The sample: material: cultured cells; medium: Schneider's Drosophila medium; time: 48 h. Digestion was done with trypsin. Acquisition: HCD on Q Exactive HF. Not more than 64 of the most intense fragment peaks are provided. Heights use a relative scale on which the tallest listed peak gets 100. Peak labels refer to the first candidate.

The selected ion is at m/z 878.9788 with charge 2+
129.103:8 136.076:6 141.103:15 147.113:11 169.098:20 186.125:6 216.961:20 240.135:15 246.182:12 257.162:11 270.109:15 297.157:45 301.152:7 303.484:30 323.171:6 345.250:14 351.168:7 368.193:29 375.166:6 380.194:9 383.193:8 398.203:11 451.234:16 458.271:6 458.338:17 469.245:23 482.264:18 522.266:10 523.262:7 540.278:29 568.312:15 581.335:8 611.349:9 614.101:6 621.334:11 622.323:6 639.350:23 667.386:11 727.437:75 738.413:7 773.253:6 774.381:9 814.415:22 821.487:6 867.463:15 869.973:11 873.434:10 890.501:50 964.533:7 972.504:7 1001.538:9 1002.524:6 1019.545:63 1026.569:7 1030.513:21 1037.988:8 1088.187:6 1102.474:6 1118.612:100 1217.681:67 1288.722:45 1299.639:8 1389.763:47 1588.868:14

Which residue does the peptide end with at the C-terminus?
That is lysine (K).

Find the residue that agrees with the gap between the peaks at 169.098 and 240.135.
The gap equals 71.037 and corresponds to alanine (A), which has a residue mass of 71.037.

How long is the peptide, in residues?
17 residues long.

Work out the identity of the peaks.
147.113 = y1; 246.182 = y2; 345.250 = y3; 458.338 = y4; 727.437 = y7; 890.501 = y8; 1019.545 = y9; 1118.612 = y10; 1217.681 = y11; 1288.722 = y12; 1389.763 = y13; 1588.868 = y15; 169.098 = b2; 240.135 = b3; 368.193 = b4; 469.245 = b5; 540.278 = b6; 639.350 = b7; 738.413 = b8; 867.463 = b9; 1030.513 = b10; 1299.639 = b13; 129.103 = y1-H2O; 1001.538 = y9-H2O; 1002.524 = y9-NH3; 351.168 = b4-NH3; 451.234 = b5-H2O; 522.266 = b6-H2O; 621.334 = b7-H2O; 622.323 = b7-NH3; 141.103 = a2; 611.349 = a7; 869.973 = parent-H2O++; 270.109 = int. PGD; 297.157 = int. PAQ; 301.152 = int. AQT; 383.193 = int. PGDI; 398.203 = int. PAQT; 482.264 = int. PGDIV; 568.312 = int. PAQTAV; 581.335 = int. PGDIVV; 136.076 = imm. Y

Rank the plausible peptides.
  APAQTAVVEYPGDIVVK (confidence 99%)